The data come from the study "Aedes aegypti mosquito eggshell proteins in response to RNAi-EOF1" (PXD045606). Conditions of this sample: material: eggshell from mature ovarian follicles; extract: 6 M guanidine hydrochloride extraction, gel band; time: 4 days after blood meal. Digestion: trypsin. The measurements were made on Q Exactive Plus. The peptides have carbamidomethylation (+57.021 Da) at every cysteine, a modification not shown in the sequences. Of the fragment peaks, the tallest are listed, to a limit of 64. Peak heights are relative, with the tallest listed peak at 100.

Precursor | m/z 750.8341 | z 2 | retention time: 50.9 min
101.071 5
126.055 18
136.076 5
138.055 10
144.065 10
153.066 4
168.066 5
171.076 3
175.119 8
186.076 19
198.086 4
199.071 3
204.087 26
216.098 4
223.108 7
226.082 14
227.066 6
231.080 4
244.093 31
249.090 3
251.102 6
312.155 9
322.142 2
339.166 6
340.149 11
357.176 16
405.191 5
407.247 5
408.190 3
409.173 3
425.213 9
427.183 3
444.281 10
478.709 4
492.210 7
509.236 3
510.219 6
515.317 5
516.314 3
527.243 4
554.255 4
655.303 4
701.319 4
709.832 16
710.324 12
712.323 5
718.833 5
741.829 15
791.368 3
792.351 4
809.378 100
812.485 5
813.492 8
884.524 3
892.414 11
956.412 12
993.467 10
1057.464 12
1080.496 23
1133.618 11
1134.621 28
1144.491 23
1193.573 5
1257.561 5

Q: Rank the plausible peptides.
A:
  QDISTM(ox)PGTESYR: 99%

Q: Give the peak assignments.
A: y7+ = 809.38, b2+ = 244.09, y10-CH4SO+ = 1080.50, y10+ = 1144.49, b3+ = 357.18, precursor-H2O++ = 741.83, b2-H2O+ = 226.08, y8+ = 956.41, y9+ = 1057.46, y8-CH4SO+ = 892.41, b3-NH3+ = 340.15, y9-CH4SO+ = 993.47, y3+ = 425.21, y1+ = 175.12, int(SY-CO) = 223.11, b3-H2O+ = 339.17, b2-NH3+ = 227.07, int(SY) = 251.10, y11-CH4SO+ = 1193.57, a1+ = 101.07, y6+ = 712.32, precursor-CH4SO++ = 718.83, imm Y = 136.08, y7++ = 405.19, y5+ = 655.30, y7-NH3+ = 792.35, a2+ = 216.10, int(TM(ox)-H2O) = 231.08, b5-H2O+ = 527.24, y4+ = 554.26, y8++ = 478.71, int(TM(ox)) = 249.09, y7-H2O+ = 791.37, b4-NH3+ = 427.18, y3-NH3+ = 408.19

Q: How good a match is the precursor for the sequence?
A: The error is -1.7 ppm relative to the theoretical m/z of 750.8354.

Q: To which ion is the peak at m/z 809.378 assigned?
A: It is y7+ at m/z 809.378: the last 7 residues (PGTESYR), charge 1+.